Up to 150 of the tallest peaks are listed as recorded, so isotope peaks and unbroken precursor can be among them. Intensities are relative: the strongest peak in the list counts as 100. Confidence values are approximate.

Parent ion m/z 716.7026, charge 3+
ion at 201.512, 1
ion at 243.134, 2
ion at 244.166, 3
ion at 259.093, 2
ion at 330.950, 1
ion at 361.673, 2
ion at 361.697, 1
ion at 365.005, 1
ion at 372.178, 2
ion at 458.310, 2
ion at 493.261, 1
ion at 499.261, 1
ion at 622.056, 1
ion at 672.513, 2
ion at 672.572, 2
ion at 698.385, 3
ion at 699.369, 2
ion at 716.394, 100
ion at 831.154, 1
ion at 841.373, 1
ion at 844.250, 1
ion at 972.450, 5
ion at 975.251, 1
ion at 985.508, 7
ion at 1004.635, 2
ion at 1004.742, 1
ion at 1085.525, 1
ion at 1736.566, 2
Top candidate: RVQDSNGSQIELEVYSVPK
Posterior probability: 0.60
Alternatives: nothing close
Annotation:
* 244.166 = y2
* 499.261 = b4
* 972.450 = b9
* 1085.525 = b10
* 372.178 = int. ELE

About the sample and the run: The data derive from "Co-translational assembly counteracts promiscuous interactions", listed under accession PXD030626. The sample under study is from Saccharomyces cerevisiae. Recorded for this sample: material: affinity pull-down eluate. The proteins were cleaved with trypsin. Acquisition instrument: Orbitrap Fusion Lumos. The peak lists were processed by MaxQuant, which moves fragments of known charge to their 1+ m/z.